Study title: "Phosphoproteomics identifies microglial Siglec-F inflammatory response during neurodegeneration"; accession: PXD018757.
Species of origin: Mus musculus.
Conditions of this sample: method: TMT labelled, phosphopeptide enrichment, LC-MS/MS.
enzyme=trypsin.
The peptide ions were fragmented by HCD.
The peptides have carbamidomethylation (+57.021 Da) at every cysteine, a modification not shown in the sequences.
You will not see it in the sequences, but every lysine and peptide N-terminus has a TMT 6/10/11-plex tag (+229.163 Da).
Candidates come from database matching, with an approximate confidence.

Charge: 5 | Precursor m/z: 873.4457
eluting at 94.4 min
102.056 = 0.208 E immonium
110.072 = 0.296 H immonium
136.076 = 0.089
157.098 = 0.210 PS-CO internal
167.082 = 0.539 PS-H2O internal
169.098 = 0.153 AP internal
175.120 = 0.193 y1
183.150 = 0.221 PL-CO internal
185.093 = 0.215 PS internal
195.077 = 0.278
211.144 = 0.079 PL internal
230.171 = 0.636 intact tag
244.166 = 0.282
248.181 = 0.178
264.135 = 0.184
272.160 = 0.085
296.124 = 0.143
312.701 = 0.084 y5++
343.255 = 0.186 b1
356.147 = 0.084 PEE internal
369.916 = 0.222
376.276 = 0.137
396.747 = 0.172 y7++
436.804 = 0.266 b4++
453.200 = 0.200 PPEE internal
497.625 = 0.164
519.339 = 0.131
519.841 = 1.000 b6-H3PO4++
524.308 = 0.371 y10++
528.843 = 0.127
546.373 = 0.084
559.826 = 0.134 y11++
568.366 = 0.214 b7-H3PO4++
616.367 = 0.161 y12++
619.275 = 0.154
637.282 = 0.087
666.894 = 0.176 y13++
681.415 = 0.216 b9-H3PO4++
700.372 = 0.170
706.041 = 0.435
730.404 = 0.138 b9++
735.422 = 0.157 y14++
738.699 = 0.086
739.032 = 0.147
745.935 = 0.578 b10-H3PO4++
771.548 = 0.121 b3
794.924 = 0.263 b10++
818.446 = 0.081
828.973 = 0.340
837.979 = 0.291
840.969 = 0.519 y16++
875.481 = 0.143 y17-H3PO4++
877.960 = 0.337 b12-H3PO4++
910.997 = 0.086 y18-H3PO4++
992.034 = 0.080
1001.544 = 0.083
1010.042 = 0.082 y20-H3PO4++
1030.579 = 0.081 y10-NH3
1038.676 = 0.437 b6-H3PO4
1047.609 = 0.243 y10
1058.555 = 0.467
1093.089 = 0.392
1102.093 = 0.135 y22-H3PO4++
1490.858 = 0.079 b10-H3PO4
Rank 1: IAKTPS(+79.97)PPEEPS(+79.97)PLPSPTAS(+79.97)PNHTLAPASPAPVRPR
Match confidence: uncertain
Other contenders: IAKTPS(+79.97)PPEEPSPLPS(+79.97)PTAS(+79.97)PNHTLAPASPAPVRPR [outside chance]; IAKT(+79.97)PSPPEEPS(+79.97)PLPSPTAS(+79.97)PNHTLAPASPAPVRPR [outside chance]; IAKT(+79.97)PSPPEEPSPLPS(+79.97)PTAS(+79.97)PNHTLAPASPAPVRPR [outside chance]
The fragments leave the site open.
Measured neutral mass: 4362.192 Da